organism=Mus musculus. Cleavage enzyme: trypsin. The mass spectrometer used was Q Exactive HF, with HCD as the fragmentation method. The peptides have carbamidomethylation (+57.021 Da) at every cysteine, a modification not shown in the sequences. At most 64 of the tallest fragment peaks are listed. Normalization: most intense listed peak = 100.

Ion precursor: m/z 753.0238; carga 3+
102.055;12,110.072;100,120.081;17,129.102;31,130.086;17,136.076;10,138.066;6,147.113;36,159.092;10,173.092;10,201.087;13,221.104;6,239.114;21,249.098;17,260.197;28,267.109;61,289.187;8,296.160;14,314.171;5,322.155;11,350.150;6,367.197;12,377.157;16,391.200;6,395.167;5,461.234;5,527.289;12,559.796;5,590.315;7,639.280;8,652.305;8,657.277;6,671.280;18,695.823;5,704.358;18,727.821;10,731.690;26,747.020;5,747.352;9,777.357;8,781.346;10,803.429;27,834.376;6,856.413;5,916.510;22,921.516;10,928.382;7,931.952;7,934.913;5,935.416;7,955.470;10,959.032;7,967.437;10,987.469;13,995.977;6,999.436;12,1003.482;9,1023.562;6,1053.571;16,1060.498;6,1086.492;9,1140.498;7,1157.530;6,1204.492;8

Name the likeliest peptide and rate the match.
HEQGSIEM(+15.99)FEHLVNSNELK, near certain, 99%

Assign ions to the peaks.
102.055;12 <E immonium>,110.072;100 <H immonium>,120.081;17 <F immonium>,129.102;31 <y1-H2O>,130.086;17 <y1-NH3>,136.076;10 <unassigned>,138.066;6 <unassigned>,147.113;36 <y1>,159.092;10 <unassigned>,173.092;10 <unassigned>,201.087;13 <unassigned>,221.104;6 <unassigned>,239.114;21 <a2>,249.098;17 <b2-H2O>,260.197;28 <y2>,267.109;61 <b2>,289.187;8 <unassigned>,296.160;14 <unassigned>,314.171;5 <unassigned>,322.155;11 <unassigned>,350.150;6 <unassigned>,367.197;12 <unassigned>,377.157;16 <b3-H2O>,391.200;6 <unassigned>,395.167;5 <b3>,461.234;5 <unassigned>,527.289;12 <y9++>,559.796;5 <unassigned>,590.315;7 <y5>,639.280;8 <unassigned>,652.305;8 <b6>,657.277;6 <unassigned>,671.280;18 <b11++>,695.823;5 <unassigned>,704.358;18 <y6>,727.821;10 <b12++>,731.690;26 <p-CH4SO+++>,747.020;5 <p-H2O+++>,747.352;9 <p-NH3+++>,777.357;8 <b13++>,781.346;10 <b7>,803.429;27 <y7>,834.376;6 <b14++>,856.413;5 <unassigned>,916.510;22 <y8>,921.516;10 <unassigned>,928.382;7 <b8>,931.952;7 <y16++>,934.913;5 <b16++>,935.416;7 <b16++ isotope>,955.470;10 <unassigned>,959.032;7 <unassigned>,967.437;10 <unassigned>,987.469;13 <y17-NH3++>,995.977;6 <y17++>,999.436;12 <b17++>,1003.482;9 <unassigned>,1023.562;6 <unassigned>,1053.571;16 <y9>,1060.498;6 <y18++>,1086.492;9 <unassigned>,1140.498;7 <b10-CH4SO>,1157.530;6 <unassigned>,1204.492;8 <b10>

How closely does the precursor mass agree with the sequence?
The m/z calculates to 753.0233, so the error is +0.7 ppm.

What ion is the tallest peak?
The ion H immonium accounts for m/z 110.072: the immonium ion of histidine.

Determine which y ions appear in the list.
y1, y2, y5, y6, y7, y8, y9, y16, y17 and y18.

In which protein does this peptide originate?
Deoxynucleoside triphosphate triphosphohydrolase SAMHD1 (Samhd1, Q60710), residues 265 to 283.